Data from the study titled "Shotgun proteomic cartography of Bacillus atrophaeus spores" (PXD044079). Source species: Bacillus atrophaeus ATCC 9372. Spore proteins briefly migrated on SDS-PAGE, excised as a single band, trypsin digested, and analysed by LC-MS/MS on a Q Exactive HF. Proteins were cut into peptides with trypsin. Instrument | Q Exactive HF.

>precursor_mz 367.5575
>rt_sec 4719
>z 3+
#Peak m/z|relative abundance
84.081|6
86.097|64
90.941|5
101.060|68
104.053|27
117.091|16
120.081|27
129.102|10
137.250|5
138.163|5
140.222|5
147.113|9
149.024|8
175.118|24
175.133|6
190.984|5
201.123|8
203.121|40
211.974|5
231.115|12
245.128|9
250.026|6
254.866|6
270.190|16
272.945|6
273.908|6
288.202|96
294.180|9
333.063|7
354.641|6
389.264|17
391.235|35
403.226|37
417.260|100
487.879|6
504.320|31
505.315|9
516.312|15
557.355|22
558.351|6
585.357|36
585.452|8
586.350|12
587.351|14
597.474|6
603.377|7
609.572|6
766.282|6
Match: RIFPAIDIR
Reliability: almost certain
Molecular formula: C51H85N15O12; Explained intensity: 54%; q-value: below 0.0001; From protein: Transcription termination factor Rho (rho, A0ABM5M231); Taxon: Bacillus atrophaeus; Measured neutral mass: 1099.651 Da
Peak identities: y1 (175.118), y2 (288.202), y3 (403.226), y4 (516.312), y5 (587.351), y5^2 (294.180), b2 (270.190), b3 (417.260), b5 (585.357), a3 (389.264), a5 (557.355), internal-FP (245.128), L/I immonium (86.097), F immonium (120.081)